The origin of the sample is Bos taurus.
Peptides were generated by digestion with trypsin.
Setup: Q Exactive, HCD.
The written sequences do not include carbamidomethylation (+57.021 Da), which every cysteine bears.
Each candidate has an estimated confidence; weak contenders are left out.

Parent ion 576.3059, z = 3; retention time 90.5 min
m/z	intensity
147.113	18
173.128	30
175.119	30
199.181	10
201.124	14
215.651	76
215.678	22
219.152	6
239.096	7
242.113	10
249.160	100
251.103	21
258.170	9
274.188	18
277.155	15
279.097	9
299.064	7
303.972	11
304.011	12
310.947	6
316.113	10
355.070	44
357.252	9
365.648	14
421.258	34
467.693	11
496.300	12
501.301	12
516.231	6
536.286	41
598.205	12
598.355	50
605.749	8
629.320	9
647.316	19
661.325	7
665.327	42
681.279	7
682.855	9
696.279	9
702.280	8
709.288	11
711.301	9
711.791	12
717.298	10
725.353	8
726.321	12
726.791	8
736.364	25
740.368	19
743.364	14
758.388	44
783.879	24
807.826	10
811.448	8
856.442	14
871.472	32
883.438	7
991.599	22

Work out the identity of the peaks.
147.113 y1, 173.128 a2, 201.124 b2, 242.113 internal-PSG, 316.113 internal-EDA, 357.252 y3, 501.301 y5, 516.231 b5, 598.355 y6, 629.320 b6, 725.353 b7-H2O, 740.368 y7-H2O, 743.364 b7, 758.388 y7, 856.442 b8, 871.472 y8

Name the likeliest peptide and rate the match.
TVEDALNILCPSGPIK (confidence 99%)

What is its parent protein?
Beta-galactosidase (GLB1, Q58D55), residues 383 to 398.

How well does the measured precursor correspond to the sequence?
The theoretical value, m/z 576.3063, yields a relative error of -0.7 ppm.